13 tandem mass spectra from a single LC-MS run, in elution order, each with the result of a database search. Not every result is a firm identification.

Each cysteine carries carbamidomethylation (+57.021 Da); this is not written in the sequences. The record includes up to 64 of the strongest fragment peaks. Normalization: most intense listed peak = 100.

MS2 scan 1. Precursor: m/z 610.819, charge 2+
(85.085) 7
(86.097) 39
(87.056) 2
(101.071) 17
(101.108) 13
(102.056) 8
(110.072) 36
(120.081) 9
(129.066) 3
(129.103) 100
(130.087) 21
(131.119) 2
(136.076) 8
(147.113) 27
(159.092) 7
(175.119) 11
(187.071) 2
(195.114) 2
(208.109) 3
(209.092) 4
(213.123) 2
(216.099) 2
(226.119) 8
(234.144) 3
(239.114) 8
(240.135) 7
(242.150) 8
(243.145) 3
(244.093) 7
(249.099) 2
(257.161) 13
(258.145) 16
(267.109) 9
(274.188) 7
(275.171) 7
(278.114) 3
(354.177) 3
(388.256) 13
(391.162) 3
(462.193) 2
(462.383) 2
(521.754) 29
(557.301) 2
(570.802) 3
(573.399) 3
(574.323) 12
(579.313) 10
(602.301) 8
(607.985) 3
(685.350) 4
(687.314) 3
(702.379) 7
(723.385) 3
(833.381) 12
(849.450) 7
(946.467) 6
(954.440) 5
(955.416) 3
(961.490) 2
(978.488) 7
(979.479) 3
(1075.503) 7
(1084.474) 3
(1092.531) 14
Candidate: KNEFQGELQK
Reliability: 99%
Backbone bonds with an ion: 8 of 9
Precursor neutral mass: 1219.623 Da
Order taken from the database: G6-E7
Assigned peaks:
(85.085) 7 = unknown
(86.097) 39 = immonium L/I
(87.056) 2 = immonium N
(101.071) 17 = immonium Q
(101.108) 13 = a1
(102.056) 8 = immonium E
(110.072) 36 = unknown
(120.081) 9 = immonium F
(129.066) 3 = unknown
(129.103) 100 = y1-H2O
(130.087) 21 = y1-NH3
(131.119) 2 = unknown
(136.076) 8 = unknown
(147.113) 27 = y1
(159.092) 7 = unknown
(175.119) 11 = unknown
(187.071) 2 = GE internal
(195.114) 2 = unknown
(208.109) 3 = unknown
(209.092) 4 = unknown
(213.123) 2 = unknown
(216.099) 2 = NE-CO internal
(226.119) 8 = b2-NH3
(234.144) 3 = unknown
(239.114) 8 = unknown
(240.135) 7 = unknown
(242.150) 8 = LQ internal
(243.145) 3 = b2
(244.093) 7 = NE internal
(249.099) 2 = unknown
(257.161) 13 = y2-H2O
(258.145) 16 = y2-NH3
(267.109) 9 = unknown
(274.188) 7 = unknown
(275.171) 7 = y2
(278.114) 3 = unknown
(354.177) 3 = b3-H2O
(388.256) 13 = y3
(391.162) 3 = NEF internal
(462.193) 2 = unknown
(462.383) 2 = unknown
(521.754) 29 = unknown
(557.301) 2 = y5-NH3
(570.802) 3 = unknown
(573.399) 3 = unknown
(574.323) 12 = y5
(579.313) 10 = unknown
(602.301) 8 = precursor-NH3++
(607.985) 3 = unknown
(685.350) 4 = y6-NH3
(687.314) 3 = b6-NH3
(702.379) 7 = y6
(723.385) 3 = unknown
(833.381) 12 = b7
(849.450) 7 = y7
(946.467) 6 = b8
(954.440) 5 = unknown
(955.416) 3 = unknown
(961.490) 2 = unknown
(978.488) 7 = y8
(979.479) 3 = unknown
(1075.503) 7 = y9-NH3
(1084.474) 3 = unknown
(1092.531) 14 = y9

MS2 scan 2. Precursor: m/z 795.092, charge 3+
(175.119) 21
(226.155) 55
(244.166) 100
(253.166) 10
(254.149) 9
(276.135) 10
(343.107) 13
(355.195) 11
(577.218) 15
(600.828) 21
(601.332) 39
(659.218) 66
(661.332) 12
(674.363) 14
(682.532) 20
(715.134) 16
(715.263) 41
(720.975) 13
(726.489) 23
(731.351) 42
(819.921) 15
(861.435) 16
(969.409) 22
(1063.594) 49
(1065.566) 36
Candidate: LRAPPNATLEHFYQTSGKQPK
Reliability: 90%
Backbone bonds with an ion: 5 of 20
Precursor neutral mass: 2382.254 Da
Order taken from the database: L1-E10, Y13-Q14, T15-Q19, P20-K21
Assigned peaks:
(175.119) 21 = unknown
(226.155) 55 = y2-H2O
(244.166) 100 = y2
(253.166) 10 = b2-NH3
(254.149) 9 = unknown
(276.135) 10 = unknown
(343.107) 13 = unknown
(355.195) 11 = y3-NH3
(577.218) 15 = unknown
(600.828) 21 = b11++
(601.332) 39 = unknown
(659.218) 66 = unknown
(661.332) 12 = unknown
(674.363) 14 = b12++
(682.532) 20 = unknown
(715.134) 16 = unknown
(715.263) 41 = unknown
(720.975) 13 = unknown
(726.489) 23 = unknown
(731.351) 42 = unknown
(819.921) 15 = b14++
(861.435) 16 = b15-H2O++
(969.409) 22 = unknown
(1063.594) 49 = b10
(1065.566) 36 = unknown

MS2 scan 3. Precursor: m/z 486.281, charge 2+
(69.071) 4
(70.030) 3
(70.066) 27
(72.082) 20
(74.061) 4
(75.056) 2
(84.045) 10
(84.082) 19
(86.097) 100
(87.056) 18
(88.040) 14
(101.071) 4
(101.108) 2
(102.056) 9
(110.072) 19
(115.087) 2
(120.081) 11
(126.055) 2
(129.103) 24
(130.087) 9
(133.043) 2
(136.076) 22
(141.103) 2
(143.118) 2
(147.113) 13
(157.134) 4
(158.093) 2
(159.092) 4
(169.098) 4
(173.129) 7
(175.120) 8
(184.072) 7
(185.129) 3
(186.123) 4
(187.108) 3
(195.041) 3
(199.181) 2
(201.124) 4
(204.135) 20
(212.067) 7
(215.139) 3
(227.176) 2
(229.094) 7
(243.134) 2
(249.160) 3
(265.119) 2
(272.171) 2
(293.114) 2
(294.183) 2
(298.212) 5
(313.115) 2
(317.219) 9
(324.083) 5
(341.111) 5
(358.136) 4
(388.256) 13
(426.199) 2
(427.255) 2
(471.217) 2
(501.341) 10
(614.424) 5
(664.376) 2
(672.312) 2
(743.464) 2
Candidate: NNELIAIGK
Reliability: 99%
Backbone bonds with an ion: 7 of 8
Precursor neutral mass: 970.547 Da
Order taken from the database: none
Assigned peaks:
(69.071) 4 = unknown
(70.030) 3 = unknown
(70.066) 27 = unknown
(72.082) 20 = unknown
(74.061) 4 = unknown
(75.056) 2 = unknown
(84.045) 10 = immonium E-H2O
(84.082) 19 = immonium K-NH3
(86.097) 100 = immonium L/I
(87.056) 18 = a1
(88.040) 14 = unknown
(101.071) 4 = unknown
(101.108) 2 = immonium K
(102.056) 9 = immonium E
(110.072) 19 = unknown
(115.087) 2 = unknown
(120.081) 11 = unknown
(126.055) 2 = unknown
(129.103) 24 = y1-H2O
(130.087) 9 = y1-NH3
(133.043) 2 = unknown
(136.076) 22 = unknown
(141.103) 2 = unknown
(143.118) 2 = unknown
(147.113) 13 = y1
(157.134) 4 = IA-CO internal
(158.093) 2 = unknown
(159.092) 4 = unknown
(169.098) 4 = unknown
(173.129) 7 = unknown
(175.120) 8 = unknown
(184.072) 7 = unknown
(185.129) 3 = IA internal
(186.123) 4 = y2-H2O
(187.108) 3 = y2-NH3
(195.041) 3 = unknown
(199.181) 2 = LI-CO internal
(201.124) 4 = unknown
(204.135) 20 = y2
(212.067) 7 = b2-NH3
(215.139) 3 = EL-CO internal
(227.176) 2 = LI internal
(229.094) 7 = b2
(243.134) 2 = EL internal
(249.160) 3 = unknown
(265.119) 2 = unknown
(272.171) 2 = unknown
(293.114) 2 = unknown
(294.183) 2 = unknown
(298.212) 5 = LIA internal
(313.115) 2 = unknown
(317.219) 9 = y3
(324.083) 5 = unknown
(341.111) 5 = b3-NH3
(358.136) 4 = b3
(388.256) 13 = y4
(426.199) 2 = unknown
(427.255) 2 = ELIA internal
(471.217) 2 = b4
(501.341) 10 = y5
(614.424) 5 = y6
(664.376) 2 = unknown
(672.312) 2 = unknown
(743.464) 2 = y7

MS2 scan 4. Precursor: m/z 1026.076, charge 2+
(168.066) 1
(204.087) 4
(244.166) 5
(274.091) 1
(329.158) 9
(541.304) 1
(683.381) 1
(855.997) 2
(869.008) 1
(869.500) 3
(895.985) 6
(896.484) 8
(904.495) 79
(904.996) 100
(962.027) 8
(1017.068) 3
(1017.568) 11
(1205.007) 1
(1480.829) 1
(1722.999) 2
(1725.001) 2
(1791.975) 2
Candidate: RGDVLAAWSGIRPLVTDPK
Reliability: 60%
Precursor neutral mass: 2050.137 Da
Assigned peaks:
(168.066) 1 = unknown
(204.087) 4 = unknown
(244.166) 5 = y2
(274.091) 1 = unknown
(329.158) 9 = b3
(541.304) 1 = b5
(683.381) 1 = b7
(855.997) 2 = unknown
(869.008) 1 = unknown
(869.500) 3 = unknown
(895.985) 6 = b17-NH3++
(896.484) 8 = b17-NH3++ isotope
(904.495) 79 = b17++
(904.996) 100 = b17++ isotope
(962.027) 8 = unknown
(1017.068) 3 = precursor-H2O++
(1017.568) 11 = precursor-NH3++
(1205.007) 1 = unknown
(1480.829) 1 = unknown
(1722.999) 2 = y16
(1725.001) 2 = unknown
(1791.975) 2 = unknown

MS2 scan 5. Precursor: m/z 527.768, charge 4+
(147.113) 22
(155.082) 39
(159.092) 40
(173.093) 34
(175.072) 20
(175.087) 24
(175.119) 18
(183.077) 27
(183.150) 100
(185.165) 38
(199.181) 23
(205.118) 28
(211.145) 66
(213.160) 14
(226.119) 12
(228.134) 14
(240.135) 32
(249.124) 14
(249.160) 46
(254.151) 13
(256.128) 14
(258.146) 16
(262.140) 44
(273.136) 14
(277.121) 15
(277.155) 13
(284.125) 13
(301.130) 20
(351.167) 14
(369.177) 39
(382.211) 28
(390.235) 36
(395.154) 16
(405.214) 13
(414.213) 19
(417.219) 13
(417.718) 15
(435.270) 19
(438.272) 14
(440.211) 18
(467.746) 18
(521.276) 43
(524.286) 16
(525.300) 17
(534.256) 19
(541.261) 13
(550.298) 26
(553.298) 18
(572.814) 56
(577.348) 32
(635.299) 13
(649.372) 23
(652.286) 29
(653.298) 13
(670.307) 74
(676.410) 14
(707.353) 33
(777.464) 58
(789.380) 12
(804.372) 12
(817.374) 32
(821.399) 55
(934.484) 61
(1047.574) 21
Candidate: EATEKEFEPLLNWMKDK
Reliability: 99%
Backbone bonds with an ion: 9 of 16
Precursor neutral mass: 2107.043 Da
Order taken from the database: E1-E8
Assigned peaks:
(147.113) 22 = y1
(155.082) 39 = unknown
(159.092) 40 = immonium W
(173.093) 34 = a2
(175.072) 20 = unknown
(175.087) 24 = unknown
(175.119) 18 = unknown
(183.077) 27 = b2-H2O
(183.150) 100 = unknown
(185.165) 38 = unknown
(199.181) 23 = unknown
(205.118) 28 = unknown
(211.145) 66 = unknown
(213.160) 14 = unknown
(226.119) 12 = unknown
(228.134) 14 = unknown
(240.135) 32 = unknown
(249.124) 14 = unknown
(249.160) 46 = unknown
(254.151) 13 = unknown
(256.128) 14 = unknown
(258.146) 16 = unknown
(262.140) 44 = y2
(273.136) 14 = unknown
(277.121) 15 = unknown
(277.155) 13 = unknown
(284.125) 13 = b3-H2O
(301.130) 20 = unknown
(351.167) 14 = unknown
(369.177) 39 = unknown
(382.211) 28 = y9+++
(390.235) 36 = y3
(395.154) 16 = unknown
(405.214) 13 = KEF internal
(414.213) 19 = LNW internal
(417.219) 13 = unknown
(417.718) 15 = unknown
(435.270) 19 = unknown
(438.272) 14 = PLLN internal
(440.211) 18 = unknown
(467.746) 18 = y7++
(521.276) 43 = y4
(524.286) 16 = y8++
(525.300) 17 = unknown
(534.256) 19 = EKEF internal
(541.261) 13 = b5-H2O
(550.298) 26 = unknown
(553.298) 18 = unknown
(572.814) 56 = y9++
(577.348) 32 = unknown
(635.299) 13 = unknown
(649.372) 23 = unknown
(652.286) 29 = unknown
(653.298) 13 = unknown
(670.307) 74 = b6-H2O
(676.410) 14 = unknown
(707.353) 33 = y5
(777.464) 58 = unknown
(789.380) 12 = unknown
(804.372) 12 = y6-NH3
(817.374) 32 = b7-H2O
(821.399) 55 = y6
(934.484) 61 = y7
(1047.574) 21 = y8

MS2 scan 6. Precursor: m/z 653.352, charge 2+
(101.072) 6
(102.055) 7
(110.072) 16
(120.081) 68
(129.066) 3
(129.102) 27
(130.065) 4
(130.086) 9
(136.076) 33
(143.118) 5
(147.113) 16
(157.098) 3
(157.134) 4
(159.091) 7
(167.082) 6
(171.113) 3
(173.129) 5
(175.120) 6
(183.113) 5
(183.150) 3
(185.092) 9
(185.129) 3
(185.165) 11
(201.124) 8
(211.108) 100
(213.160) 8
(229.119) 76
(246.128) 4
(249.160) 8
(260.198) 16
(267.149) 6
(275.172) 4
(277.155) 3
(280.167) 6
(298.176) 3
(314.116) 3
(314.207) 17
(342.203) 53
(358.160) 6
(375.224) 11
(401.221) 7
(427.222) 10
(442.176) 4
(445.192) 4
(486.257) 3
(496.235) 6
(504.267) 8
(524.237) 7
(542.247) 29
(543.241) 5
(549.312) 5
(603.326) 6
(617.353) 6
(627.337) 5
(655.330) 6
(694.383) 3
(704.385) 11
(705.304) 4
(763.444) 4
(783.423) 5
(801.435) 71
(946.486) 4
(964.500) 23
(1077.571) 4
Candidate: [Acetyl]-SVLYPSLEDLK
Reliability: 99%
Backbone bonds with an ion: 9 of 10
Precursor neutral mass: 1304.689 Da
Order taken from the database: S1-V2
Assigned peaks:
(101.072) 6 = unknown
(102.055) 7 = a1
(110.072) 16 = unknown
(120.081) 68 = unknown
(129.066) 3 = unknown
(129.102) 27 = y1-H2O
(130.065) 4 = unknown
(130.086) 9 = y1-NH3
(136.076) 33 = immonium Y
(143.118) 5 = unknown
(147.113) 16 = y1
(157.098) 3 = PS-CO internal
(157.134) 4 = unknown
(159.091) 7 = unknown
(167.082) 6 = PS-H2O internal
(171.113) 3 = unknown
(173.129) 5 = unknown
(175.120) 6 = unknown
(183.113) 5 = unknown
(183.150) 3 = unknown
(185.092) 9 = PS internal
(185.129) 3 = unknown
(185.165) 11 = VL-CO internal
(201.124) 8 = a2
(211.108) 100 = b2-H2O
(213.160) 8 = VL internal
(229.119) 76 = b2
(246.128) 4 = unknown
(249.160) 8 = LY-CO internal
(260.198) 16 = y2
(267.149) 6 = unknown
(275.172) 4 = unknown
(277.155) 3 = LY internal
(280.167) 6 = PSL-H2O internal
(298.176) 3 = PSL internal
(314.116) 3 = unknown
(314.207) 17 = a3
(342.203) 53 = b3
(358.160) 6 = LED internal
(375.224) 11 = y3
(401.221) 7 = y7++
(427.222) 10 = PSLE internal
(442.176) 4 = unknown
(445.192) 4 = SLED internal
(486.257) 3 = y4-H2O
(496.235) 6 = unknown
(504.267) 8 = y4
(524.237) 7 = unknown
(542.247) 29 = PSLED internal
(543.241) 5 = unknown
(549.312) 5 = unknown
(603.326) 6 = unknown
(617.353) 6 = y5
(627.337) 5 = unknown
(655.330) 6 = PSLEDL internal
(694.383) 3 = unknown
(704.385) 11 = y6
(705.304) 4 = unknown
(763.444) 4 = unknown
(783.423) 5 = y7-H2O
(801.435) 71 = y7
(946.486) 4 = y8-H2O
(964.500) 23 = y8
(1077.571) 4 = unknown

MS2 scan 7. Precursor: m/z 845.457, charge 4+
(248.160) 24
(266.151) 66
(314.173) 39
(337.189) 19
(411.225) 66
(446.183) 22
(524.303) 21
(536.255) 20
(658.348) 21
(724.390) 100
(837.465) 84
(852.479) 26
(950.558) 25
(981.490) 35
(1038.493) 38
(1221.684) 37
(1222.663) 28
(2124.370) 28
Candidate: SAPALACGNAMIFKPSPFTPVSALLLAEIYTK
Reliability: 60%
Precursor neutral mass: 3377.799 Da
Assigned peaks:
(248.160) 24 = y2
(266.151) 66 = unknown
(314.173) 39 = LAE internal
(337.189) 19 = unknown
(411.225) 66 = y3
(446.183) 22 = unknown
(524.303) 21 = y4
(536.255) 20 = unknown
(658.348) 21 = unknown
(724.390) 100 = y6
(837.465) 84 = y7
(852.479) 26 = unknown
(950.558) 25 = y8
(981.490) 35 = b19++
(1038.493) 38 = unknown
(1221.684) 37 = unknown
(1222.663) 28 = unknown
(2124.370) 28 = unknown

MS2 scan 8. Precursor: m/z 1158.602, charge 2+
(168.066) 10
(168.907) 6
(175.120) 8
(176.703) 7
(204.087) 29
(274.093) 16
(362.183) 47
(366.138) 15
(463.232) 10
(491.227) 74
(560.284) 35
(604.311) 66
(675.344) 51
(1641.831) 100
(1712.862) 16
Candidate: [Gln->pyro-Glu]-QLHELAPSIFFYLVDAEQGR
Reliability: 90%
Backbone bonds with an ion: 6 of 19
Precursor neutral mass: 2315.189 Da
Order taken from the database: Q1-H3, P7-D15, A16-G19
Assigned peaks:
(168.066) 10 = unknown
(168.907) 6 = unknown
(175.120) 8 = y1
(176.703) 7 = unknown
(204.087) 29 = unknown
(274.093) 16 = unknown
(362.183) 47 = b3
(366.138) 15 = unknown
(463.232) 10 = a4
(491.227) 74 = b4
(560.284) 35 = y5
(604.311) 66 = b5
(675.344) 51 = b6
(1641.831) 100 = y14
(1712.862) 16 = y15

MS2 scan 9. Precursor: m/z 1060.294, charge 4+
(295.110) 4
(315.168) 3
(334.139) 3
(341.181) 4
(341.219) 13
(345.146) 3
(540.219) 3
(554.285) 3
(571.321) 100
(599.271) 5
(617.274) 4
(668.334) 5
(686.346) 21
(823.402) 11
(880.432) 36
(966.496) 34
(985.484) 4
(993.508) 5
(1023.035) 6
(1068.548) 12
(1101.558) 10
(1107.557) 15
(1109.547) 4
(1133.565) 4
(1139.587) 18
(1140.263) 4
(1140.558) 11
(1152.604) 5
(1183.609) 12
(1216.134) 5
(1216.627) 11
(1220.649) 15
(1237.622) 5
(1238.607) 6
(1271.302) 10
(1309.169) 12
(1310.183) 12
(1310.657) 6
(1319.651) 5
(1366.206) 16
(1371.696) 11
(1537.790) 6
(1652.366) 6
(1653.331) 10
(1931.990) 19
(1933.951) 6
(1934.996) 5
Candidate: AVIGSTYMLTQDEVLWEKELPSGVEELLNLGHDPLADR
Reliability: 90%
Backbone bonds with an ion: 13 of 37
Precursor neutral mass: 4237.147 Da
Order taken from the database: A1-G4, S5-M8, T10-L15, E17-E19, P21-L27, G31-H32, P34-R38
Assigned peaks:
(295.110) 4 = YM internal
(315.168) 3 = unknown
(334.139) 3 = unknown
(341.181) 4 = PSGV internal
(341.219) 13 = b4
(345.146) 3 = unknown
(540.219) 3 = unknown
(554.285) 3 = y10++
(571.321) 100 = y5
(599.271) 5 = PSGVEE internal
(617.274) 4 = unknown
(668.334) 5 = y6-H2O
(686.346) 21 = y6
(823.402) 11 = b8
(880.432) 36 = y8
(966.496) 34 = y18++
(985.484) 4 = unknown
(993.508) 5 = y9
(1023.035) 6 = y19++
(1068.548) 12 = unknown
(1101.558) 10 = y29+++
(1107.557) 15 = y10
(1109.547) 4 = unknown
(1133.565) 4 = unknown
(1139.587) 18 = unknown
(1140.263) 4 = unknown
(1140.558) 11 = unknown
(1152.604) 5 = unknown
(1183.609) 12 = unknown
(1216.134) 5 = y22++
(1216.627) 11 = y22++ isotope
(1220.649) 15 = y11
(1237.622) 5 = b22-NH3++
(1238.607) 6 = unknown
(1271.302) 10 = unknown
(1309.169) 12 = y23++
(1310.183) 12 = unknown
(1310.657) 6 = unknown
(1319.651) 5 = unknown
(1366.206) 16 = unknown
(1371.696) 11 = unknown
(1537.790) 6 = unknown
(1652.366) 6 = unknown
(1653.331) 10 = unknown
(1931.990) 19 = y18
(1933.951) 6 = unknown
(1934.996) 5 = unknown

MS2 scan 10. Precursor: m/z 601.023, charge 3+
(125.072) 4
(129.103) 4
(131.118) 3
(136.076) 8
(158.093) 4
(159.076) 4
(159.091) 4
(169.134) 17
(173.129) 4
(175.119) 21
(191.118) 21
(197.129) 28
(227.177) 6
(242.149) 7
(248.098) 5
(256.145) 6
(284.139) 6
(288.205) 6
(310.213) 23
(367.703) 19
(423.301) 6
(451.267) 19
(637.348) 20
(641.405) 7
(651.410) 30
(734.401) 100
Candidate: AFPVLLLDVVPWYLR
Reliability: 90%
Backbone bonds with an ion: 6 of 14
Precursor neutral mass: 1800.047 Da
Order taken from the database: A1-L6, L7-V10
Assigned peaks:
(125.072) 4 = unknown
(129.103) 4 = unknown
(131.118) 3 = unknown
(136.076) 8 = immonium Y
(158.093) 4 = y1-NH3
(159.076) 4 = unknown
(159.091) 4 = immonium W
(169.134) 17 = PV-CO internal
(173.129) 4 = unknown
(175.119) 21 = y1
(191.118) 21 = a2
(197.129) 28 = PV internal
(227.177) 6 = LL internal
(242.149) 7 = unknown
(248.098) 5 = unknown
(256.145) 6 = PW-CO internal
(284.139) 6 = PW internal
(288.205) 6 = y2
(310.213) 23 = PVL internal
(367.703) 19 = y5++
(423.301) 6 = PVLL internal
(451.267) 19 = y3
(637.348) 20 = y4
(641.405) 7 = b6
(651.410) 30 = PVLLLD internal
(734.401) 100 = y5

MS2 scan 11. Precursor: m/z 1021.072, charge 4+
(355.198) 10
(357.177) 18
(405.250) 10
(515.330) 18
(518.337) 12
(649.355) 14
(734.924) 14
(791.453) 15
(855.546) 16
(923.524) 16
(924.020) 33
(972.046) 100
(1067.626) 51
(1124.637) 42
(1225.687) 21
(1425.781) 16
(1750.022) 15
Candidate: VLGISGLQELTLENLEVTGTAPPPLLEATGPDLNILNLR
Reliability: 60%
Precursor neutral mass: 4080.259 Da
Assigned peaks:
(355.198) 10 = unknown
(357.177) 18 = LEN internal
(405.250) 10 = PPPL internal
(515.330) 18 = y4
(518.337) 12 = PPPLL internal
(649.355) 14 = unknown
(734.924) 14 = unknown
(791.453) 15 = unknown
(855.546) 16 = y7
(923.524) 16 = y17++
(924.020) 33 = y17++ isotope
(972.046) 100 = y18++
(1067.626) 51 = y9
(1124.637) 42 = y10
(1225.687) 21 = y11
(1425.781) 16 = y13
(1750.022) 15 = unknown

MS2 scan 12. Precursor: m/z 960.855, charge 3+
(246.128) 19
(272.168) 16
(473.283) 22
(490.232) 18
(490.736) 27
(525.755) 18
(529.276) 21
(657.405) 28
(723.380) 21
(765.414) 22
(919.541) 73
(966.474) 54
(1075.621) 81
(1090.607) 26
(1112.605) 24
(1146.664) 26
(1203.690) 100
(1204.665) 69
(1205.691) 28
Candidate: CLNTYDLVALGVGSTLGAGVYVLAGAVAR
Reliability: 60%
Precursor neutral mass: 2879.543 Da
Assigned peaks:
(246.128) 19 = a2
(272.168) 16 = unknown
(473.283) 22 = y5
(490.232) 18 = unknown
(490.736) 27 = unknown
(525.755) 18 = unknown
(529.276) 21 = unknown
(657.405) 28 = y7
(723.380) 21 = unknown
(765.414) 22 = unknown
(919.541) 73 = y9
(966.474) 54 = unknown
(1075.621) 81 = y11
(1090.607) 26 = unknown
(1112.605) 24 = unknown
(1146.664) 26 = y12
(1203.690) 100 = y13
(1204.665) 69 = unknown
(1205.691) 28 = unknown

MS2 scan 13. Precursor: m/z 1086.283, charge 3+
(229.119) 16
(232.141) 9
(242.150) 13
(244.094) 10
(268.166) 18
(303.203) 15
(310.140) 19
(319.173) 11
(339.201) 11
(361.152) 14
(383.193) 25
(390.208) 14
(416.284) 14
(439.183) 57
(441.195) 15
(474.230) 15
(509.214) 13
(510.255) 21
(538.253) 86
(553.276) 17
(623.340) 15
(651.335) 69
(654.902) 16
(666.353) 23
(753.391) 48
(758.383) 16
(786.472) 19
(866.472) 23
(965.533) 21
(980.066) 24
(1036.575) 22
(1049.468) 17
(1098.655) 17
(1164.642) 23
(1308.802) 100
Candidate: DLFPAVDLLNSIPPDEVIPIGAAIEAGILVGK
Reliability: 90%
Backbone bonds with an ion: 8 of 31
Precursor neutral mass: 3255.827 Da
Order taken from the database: D1-L2, F3-D7, L8-I12, P13-I18, P19-I20, G21-I24, E25-I28, V30-K32
Assigned peaks:
(229.119) 16 = b2
(232.141) 9 = unknown
(242.150) 13 = IGA internal
(244.094) 10 = unknown
(268.166) 18 = PAV internal
(303.203) 15 = y3
(310.140) 19 = PPD internal
(319.173) 11 = unknown
(339.201) 11 = PIGA internal
(361.152) 14 = unknown
(383.193) 25 = PAVD internal
(390.208) 14 = unknown
(416.284) 14 = y4
(439.183) 57 = PPDE internal
(441.195) 15 = unknown
(474.230) 15 = unknown
(509.214) 13 = unknown
(510.255) 21 = unknown
(538.253) 86 = PPDEV internal
(553.276) 17 = unknown
(623.340) 15 = unknown
(651.335) 69 = PPDEVI internal
(654.902) 16 = y14++
(666.353) 23 = unknown
(753.391) 48 = unknown
(758.383) 16 = b7
(786.472) 19 = y8
(866.472) 23 = unknown
(965.533) 21 = unknown
(980.066) 24 = y20++
(1036.575) 22 = unknown
(1049.468) 17 = unknown
(1098.655) 17 = y12
(1164.642) 23 = unknown
(1308.802) 100 = y14

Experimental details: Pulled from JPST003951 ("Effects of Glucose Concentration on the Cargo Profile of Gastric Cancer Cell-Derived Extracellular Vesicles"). Species sampled: Mus musculus. The study asks how glucose availability shapes the cargo of extracellular vesicles released by gastric cancer cells. GAN-KP mouse gastric cancer cells were cultured in normal glucose, high glucose or long-term high glucose (a model of chronic diabetes), and EVs from the conditioned media were profiled by proteomics and transcriptomics. Sample details: strain: GAN-KP gastric cancer cells; material: extracellular vesicles from conditioned medium. Proteins were digested with trypsin. The measurements were made on Q Exactive.